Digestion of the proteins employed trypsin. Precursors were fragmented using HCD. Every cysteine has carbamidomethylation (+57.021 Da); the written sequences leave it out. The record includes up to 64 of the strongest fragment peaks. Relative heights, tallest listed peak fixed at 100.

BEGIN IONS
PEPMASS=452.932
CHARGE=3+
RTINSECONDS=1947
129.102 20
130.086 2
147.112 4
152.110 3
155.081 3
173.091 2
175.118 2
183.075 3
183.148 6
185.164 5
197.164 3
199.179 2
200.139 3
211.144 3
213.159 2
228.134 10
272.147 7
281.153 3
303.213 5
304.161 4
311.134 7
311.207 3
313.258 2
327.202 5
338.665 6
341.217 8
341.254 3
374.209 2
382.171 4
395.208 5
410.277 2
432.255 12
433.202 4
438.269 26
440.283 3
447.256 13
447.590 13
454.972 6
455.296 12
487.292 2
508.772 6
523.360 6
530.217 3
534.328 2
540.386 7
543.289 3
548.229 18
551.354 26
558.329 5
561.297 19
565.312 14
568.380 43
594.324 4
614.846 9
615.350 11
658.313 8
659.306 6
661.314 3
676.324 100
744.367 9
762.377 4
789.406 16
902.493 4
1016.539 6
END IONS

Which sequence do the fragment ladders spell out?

Given a precursor m/z of 452.932 and a charge of 3+, the neutral mass equals 1355.774 Da.

y ladder, read from the C-terminal end, beginning with water plus a proton (19.018):
y1 147.112: +128.094 = K
y2 303.213: +156.101 = R
y3 432.255: +129.042 = E
y4 561.297: +129.042 = E
y5 676.324: +115.027 = D
y6 789.406: +113.082 = L/I
y7 902.493: +113.087 = L/I
y8 1016.539: +114.046 = N
Gap between the last y ion and the whole peptide (MH+): 340.24 = unidentified residues

With a proton (1.007) as the starting point, the b ladder from the N-terminus reads:
b 341.254: +340.247 = unidentified residues
b 455.296: +114.042 = N
b 568.380: +113.084 = L/I

Sequence with mass gaps: [gap 340.247]NLLDEERK. Any L could be I.

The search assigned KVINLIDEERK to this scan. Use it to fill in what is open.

340.247 Da is KVI, whose residues add up to 340.247.
Peptide mass: 1355.777 Da (calculated).

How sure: confident, 99%
Interpreted peaks: y5 at 676.324, b5 at 568.380, b4-NH3 at 438.269, b5-NH3 at 551.354, y1-H2O at 129.102, y4 at 561.297, y6 at 789.406, y9 2+ at 565.312, p-NH3 3+ M+1 at 447.590, p-NH3 3+ at 447.256, y3 at 432.255, b4 at 455.296, y10 2+ M+1 at 615.350, int. IN at 228.134, y10 2+ at 614.846, int. INL at 341.217, y5-H2O at 658.313, a5 at 540.386, y4-H2O 2+ at 272.147, y5 2+ at 338.665, y8 at 1016.539, y8 2+ at 508.772, int. VI-CO at 185.164, y6 2+ at 395.208, int. VIN at 327.202, y2 at 303.213, y1 at 147.112, y7 at 902.493, int. VINL at 440.283, int. DEER at 530.217, int. IN-CO at 200.139, b3 at 341.254, b2-NH3 at 211.144, y4 2+ at 281.153, y4-H2O at 543.289, y2 2+ at 152.110, int. VI at 213.159, a3 at 313.258, y1-NH3 at 130.086